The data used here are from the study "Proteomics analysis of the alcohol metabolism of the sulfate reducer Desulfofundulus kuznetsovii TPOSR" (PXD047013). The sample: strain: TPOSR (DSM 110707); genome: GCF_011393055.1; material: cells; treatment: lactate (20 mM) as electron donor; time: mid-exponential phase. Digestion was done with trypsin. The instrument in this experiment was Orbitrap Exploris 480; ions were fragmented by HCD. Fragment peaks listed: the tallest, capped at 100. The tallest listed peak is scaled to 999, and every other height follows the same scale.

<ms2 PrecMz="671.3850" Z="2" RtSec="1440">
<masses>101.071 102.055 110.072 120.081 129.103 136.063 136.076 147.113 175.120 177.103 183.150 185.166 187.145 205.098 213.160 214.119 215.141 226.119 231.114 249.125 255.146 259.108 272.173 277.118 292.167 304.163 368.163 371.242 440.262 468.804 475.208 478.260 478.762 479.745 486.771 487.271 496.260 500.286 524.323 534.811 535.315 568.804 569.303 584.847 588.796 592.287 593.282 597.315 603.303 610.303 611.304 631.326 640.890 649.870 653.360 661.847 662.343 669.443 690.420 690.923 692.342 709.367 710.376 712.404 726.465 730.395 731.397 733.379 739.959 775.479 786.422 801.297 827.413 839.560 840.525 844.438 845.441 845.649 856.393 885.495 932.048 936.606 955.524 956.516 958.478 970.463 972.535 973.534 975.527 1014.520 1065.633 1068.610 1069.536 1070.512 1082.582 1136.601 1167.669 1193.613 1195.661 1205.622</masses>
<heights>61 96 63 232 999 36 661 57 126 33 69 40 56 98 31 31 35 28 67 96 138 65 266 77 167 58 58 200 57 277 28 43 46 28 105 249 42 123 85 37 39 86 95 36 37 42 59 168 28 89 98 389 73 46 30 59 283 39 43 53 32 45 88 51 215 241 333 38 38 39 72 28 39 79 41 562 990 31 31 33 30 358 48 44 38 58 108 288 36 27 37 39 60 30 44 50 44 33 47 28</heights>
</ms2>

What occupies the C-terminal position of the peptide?
Lysine (K).

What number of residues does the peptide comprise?
Residues: 12.

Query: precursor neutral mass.
The expression (m/z − 1.00728) × 2 evaluates to 1340.755 Da.

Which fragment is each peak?
147.11 [y1 +K], 669.44 [y6], 726.47 [y7 +G], 839.56 [y8 +L], 936.61 [y9 +P], 468.80 [y9++], 1065.63 [y10 +E], 277.12 [b2 +EF], 1195.66 [b11], 129.10 [y1-H2O], 524.32 [y10-H2O++], 259.11 [b2-H2O], 102.06 [a1], 249.13 [a2], 120.08 [F immonium]

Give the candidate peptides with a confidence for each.
EFEPLGAVRPVK 0.99
Looks chimeric with: FGYKNVMEVPR (2+, m/z 670.35): 175.12 [y1], 205.10 [b2], 272.17 [y2], 368.16 [b3], 371.24 [y3], 496.26 [b4], 500.29 [y4], 610.30 [b5], 631.33 [y5], 709.37 [b6], 730.40 [y6], 844.44 [y7], 972.54 [y8]